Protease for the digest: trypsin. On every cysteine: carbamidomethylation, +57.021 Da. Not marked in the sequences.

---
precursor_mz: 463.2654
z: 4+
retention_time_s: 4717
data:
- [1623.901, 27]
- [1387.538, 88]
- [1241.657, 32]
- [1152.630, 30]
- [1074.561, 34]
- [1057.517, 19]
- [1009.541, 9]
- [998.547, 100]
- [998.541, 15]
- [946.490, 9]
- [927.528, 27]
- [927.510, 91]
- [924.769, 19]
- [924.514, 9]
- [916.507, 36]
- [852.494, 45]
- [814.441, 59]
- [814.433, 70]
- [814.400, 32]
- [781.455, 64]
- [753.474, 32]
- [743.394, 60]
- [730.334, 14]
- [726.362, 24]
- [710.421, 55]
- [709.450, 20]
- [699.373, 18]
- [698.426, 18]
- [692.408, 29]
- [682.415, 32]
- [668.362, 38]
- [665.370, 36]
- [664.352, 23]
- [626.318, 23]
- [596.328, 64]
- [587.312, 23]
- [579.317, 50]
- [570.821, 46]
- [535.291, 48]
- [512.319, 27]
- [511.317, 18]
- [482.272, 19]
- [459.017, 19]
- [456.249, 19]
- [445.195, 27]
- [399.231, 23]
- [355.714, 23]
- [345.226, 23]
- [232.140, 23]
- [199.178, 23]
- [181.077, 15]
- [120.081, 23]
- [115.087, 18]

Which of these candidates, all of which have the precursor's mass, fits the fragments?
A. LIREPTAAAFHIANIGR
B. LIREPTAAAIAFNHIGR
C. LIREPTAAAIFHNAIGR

B, which is LIREPTAAAIAFNHIGR.

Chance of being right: 0.99
Ion assignments:
m/z 120.081: F immonium
m/z 199.178: a_2
m/z 232.140: y_2
m/z 345.226: y_3
m/z 355.714: b_6++
m/z 459.017: p-NH3++++
m/z 512.319: b_4
m/z 535.291: y_10++
m/z 570.821: y_11++
m/z 596.328: y_5
m/z 692.408: b_6-H2O
m/z 710.421: b_6
m/z 726.362: y_6-NH3
m/z 743.394: y_6
m/z 781.455: b_7
m/z 814.433: y_7
m/z 852.494: b_8
m/z 927.510: y_8
m/z 998.547: y_9
m/z 1241.657: y_12
m/z 1623.901: y_15